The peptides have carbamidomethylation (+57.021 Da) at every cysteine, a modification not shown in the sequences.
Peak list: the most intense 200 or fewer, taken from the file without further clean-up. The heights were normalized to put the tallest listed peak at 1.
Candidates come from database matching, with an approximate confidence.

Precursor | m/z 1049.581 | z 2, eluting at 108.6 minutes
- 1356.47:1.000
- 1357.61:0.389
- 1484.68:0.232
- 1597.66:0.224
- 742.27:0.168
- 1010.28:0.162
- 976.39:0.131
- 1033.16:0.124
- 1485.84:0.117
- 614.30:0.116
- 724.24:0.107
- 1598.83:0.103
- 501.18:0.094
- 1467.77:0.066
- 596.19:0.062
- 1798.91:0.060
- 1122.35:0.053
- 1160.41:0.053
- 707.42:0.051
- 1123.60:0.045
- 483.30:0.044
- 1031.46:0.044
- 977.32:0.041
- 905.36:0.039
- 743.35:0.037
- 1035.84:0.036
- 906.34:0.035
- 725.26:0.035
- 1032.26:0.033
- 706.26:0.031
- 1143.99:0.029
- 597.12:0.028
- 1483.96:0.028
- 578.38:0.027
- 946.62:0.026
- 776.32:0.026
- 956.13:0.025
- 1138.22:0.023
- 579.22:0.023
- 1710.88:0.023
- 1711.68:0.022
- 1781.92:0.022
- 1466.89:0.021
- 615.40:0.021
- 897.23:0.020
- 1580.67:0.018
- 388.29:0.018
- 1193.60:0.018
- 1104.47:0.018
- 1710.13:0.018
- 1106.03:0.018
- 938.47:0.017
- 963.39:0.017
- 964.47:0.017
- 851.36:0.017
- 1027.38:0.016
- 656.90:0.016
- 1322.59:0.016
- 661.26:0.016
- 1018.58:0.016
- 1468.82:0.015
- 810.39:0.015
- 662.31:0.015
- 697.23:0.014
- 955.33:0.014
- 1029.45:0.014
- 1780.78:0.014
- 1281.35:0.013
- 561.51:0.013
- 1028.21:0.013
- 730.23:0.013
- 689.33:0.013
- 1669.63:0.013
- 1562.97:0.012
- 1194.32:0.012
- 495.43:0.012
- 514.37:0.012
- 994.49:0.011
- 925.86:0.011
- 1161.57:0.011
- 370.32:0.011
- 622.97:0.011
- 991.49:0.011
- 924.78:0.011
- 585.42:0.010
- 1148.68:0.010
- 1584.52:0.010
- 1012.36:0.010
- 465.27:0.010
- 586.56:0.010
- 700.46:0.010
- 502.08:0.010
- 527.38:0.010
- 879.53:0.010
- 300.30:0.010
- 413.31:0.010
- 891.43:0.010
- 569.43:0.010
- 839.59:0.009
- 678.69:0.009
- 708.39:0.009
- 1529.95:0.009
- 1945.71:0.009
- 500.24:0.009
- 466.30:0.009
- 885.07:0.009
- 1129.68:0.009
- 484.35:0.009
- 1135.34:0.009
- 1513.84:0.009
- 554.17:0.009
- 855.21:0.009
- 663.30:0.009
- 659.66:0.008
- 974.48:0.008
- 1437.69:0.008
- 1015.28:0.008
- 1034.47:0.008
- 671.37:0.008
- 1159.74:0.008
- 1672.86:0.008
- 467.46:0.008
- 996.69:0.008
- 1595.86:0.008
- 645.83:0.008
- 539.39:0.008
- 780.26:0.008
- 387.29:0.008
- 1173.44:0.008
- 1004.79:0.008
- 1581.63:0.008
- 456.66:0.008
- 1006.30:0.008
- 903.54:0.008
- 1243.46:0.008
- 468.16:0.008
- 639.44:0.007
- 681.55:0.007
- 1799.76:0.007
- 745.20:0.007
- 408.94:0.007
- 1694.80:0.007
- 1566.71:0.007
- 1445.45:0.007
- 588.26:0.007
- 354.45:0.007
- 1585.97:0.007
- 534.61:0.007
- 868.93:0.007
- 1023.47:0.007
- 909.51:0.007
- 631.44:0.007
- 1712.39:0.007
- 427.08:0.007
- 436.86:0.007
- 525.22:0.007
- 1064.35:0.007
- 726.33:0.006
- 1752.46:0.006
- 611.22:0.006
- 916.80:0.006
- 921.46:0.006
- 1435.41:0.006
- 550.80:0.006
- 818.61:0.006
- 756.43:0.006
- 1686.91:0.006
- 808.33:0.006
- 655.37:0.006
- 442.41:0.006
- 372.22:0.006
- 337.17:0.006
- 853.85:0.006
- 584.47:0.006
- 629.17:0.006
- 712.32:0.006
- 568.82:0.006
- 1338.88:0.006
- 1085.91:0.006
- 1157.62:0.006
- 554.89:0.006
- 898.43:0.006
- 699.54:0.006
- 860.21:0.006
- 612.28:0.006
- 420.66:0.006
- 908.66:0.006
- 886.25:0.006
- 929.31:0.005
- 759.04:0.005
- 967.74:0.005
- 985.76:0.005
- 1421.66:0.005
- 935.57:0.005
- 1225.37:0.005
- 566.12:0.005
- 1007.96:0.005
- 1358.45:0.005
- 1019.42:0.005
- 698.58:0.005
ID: TSQAILQPVLAAEDFTIFK(+6) [99%]
PTMs: a heavy SILAC label on K19; Calculated mass: 2097.1453 Da; Matched intensity: 60%; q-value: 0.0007; Precursor neutral mass: 2097.147 Da
Ions assigned: 483.30 b5-H2O, 484.35 b5-H2O 13C, 501.18 b5, 502.08 b5 13C, 596.19 b6-H2O, 614.30 b6, 615.40 b6 13C, 724.24 b7-H2O, 742.27 b7, 743.35 b7 13C, 776.32 y6, 905.36 y7, 946.62 y17-H2O++, 976.39 y8, 977.32 y8 13C, 1122.35 b11, 1160.41 y10, 1161.57 y10 13C, 1356.47 y12, 1357.61 y12 13C, 1467.77 y13-NH3, 1468.82 y13-NH3 13C, 1484.68 y13, 1485.84 y13 13C, 1597.66 y14, 1598.83 y14 13C, 1710.88 y15, 1711.68 y15 13C, 1798.91 b17, 1799.76 b17 13C

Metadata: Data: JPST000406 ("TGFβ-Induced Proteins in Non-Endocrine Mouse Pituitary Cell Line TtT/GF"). The sample derives from Mus musculus. Experimental condition: strain: TtT/GF; material: cultured cells; silac mix: vehicle (light) and TGFβ (heavy); fraction: fraction 4. The enzyme used for digestion was trypsin. Note that the instrument was LTQ Orbitrap. Fragment tolerance: 0.5 m/z.